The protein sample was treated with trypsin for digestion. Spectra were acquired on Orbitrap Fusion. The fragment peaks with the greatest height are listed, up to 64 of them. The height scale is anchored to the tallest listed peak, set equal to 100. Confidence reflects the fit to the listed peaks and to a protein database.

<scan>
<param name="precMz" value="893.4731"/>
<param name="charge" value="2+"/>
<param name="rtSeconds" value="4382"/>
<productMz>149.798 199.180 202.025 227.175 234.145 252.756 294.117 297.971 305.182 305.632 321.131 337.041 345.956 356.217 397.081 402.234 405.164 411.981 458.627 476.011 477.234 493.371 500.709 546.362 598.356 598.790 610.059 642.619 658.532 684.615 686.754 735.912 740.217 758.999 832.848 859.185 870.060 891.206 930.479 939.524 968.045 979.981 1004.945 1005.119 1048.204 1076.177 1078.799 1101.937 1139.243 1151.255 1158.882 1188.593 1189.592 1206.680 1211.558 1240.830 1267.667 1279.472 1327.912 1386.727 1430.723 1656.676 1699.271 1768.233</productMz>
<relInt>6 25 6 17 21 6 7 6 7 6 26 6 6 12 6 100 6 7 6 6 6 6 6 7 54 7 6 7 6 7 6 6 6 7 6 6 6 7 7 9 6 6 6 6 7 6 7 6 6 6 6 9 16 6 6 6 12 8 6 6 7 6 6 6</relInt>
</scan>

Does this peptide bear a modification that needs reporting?
No, none.

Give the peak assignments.
a2 199.180; b2 227.175; y2 234.145; y3 305.182; b3 356.217; y4 402.234; IEYA internal 477.234; y6 598.356; y9 939.524; b10 1188.593; y12 1267.667; y13 1430.723

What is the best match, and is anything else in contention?
LIEYAEQNNIPVPASK 99%